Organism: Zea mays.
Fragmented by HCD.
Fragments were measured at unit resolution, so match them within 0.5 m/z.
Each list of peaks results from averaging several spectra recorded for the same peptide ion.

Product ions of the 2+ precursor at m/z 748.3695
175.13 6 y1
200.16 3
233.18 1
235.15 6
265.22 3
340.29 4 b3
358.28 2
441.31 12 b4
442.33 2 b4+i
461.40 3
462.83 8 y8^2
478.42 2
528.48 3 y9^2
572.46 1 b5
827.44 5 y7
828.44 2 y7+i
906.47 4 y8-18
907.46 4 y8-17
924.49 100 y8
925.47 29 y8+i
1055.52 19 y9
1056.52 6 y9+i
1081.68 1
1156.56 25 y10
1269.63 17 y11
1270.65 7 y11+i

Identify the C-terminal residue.
Arginine (R).

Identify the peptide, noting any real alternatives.
LILTMPSSMSMER [very high, 99%]

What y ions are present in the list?
y1, y7, y8, y9, y10 and y11.

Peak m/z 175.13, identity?
The peak at m/z 175.13 comes from y1, that is, the last residue (R), charge 1+.

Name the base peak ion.
At m/z 924.49 the ion is y8, which denotes the last 8 residues (PSSMSMER), charge 1+.